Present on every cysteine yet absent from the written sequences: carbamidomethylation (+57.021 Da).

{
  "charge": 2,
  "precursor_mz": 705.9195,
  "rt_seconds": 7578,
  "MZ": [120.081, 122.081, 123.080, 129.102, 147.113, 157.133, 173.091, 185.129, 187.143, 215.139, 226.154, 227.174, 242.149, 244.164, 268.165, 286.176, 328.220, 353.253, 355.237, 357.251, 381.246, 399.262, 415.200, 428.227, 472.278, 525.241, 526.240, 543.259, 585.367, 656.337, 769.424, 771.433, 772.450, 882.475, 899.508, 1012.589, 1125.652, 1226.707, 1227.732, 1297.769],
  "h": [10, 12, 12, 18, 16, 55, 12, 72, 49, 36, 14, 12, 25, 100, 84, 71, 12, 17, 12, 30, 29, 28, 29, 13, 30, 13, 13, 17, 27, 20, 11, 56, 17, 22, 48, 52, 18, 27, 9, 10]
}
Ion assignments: y1-H2O+ 129.102 | y1+ 147.113 | a2+ 157.133 | int AT 173.091 | b2+ 185.129 | int TL-CO 187.143 | int TL 215.139 | y2-H2O+ 226.154 | int LL 227.174 | int LQ 242.149 | y2+ 244.164 | b3-H2O+ 268.165 | b3+ 286.176 | int LLQ 355.237 | y3+ 357.251 | b4-H2O+ 381.246 | b4+ 399.262 | int WLD 415.200 | int LQW 428.227 | y4+ 472.278 | int QWLD 543.259 | y5+ 585.367 | y6+ 771.433 | y7-NH3+ 882.475 | y7+ 899.508 | y8+ 1012.589 | y9+ 1125.652 | y10+ 1226.707 | y11+ 1297.769
Call: IATLLQWLDLPK (prob. 0.99)
PTMs: none; Chemical formula: C68H111N15O17; Calculated mass: 1409.8282 Da; Precursor mass error: -2.7 ppm; Intensity explained: 87%; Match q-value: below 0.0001; Measured neutral mass: 1409.824 Da; Residues whose order the peaks leave open: none

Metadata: Source organism: Rattus norvegicus. For digestion, trypsin was used. Which instrument? Q Exactive.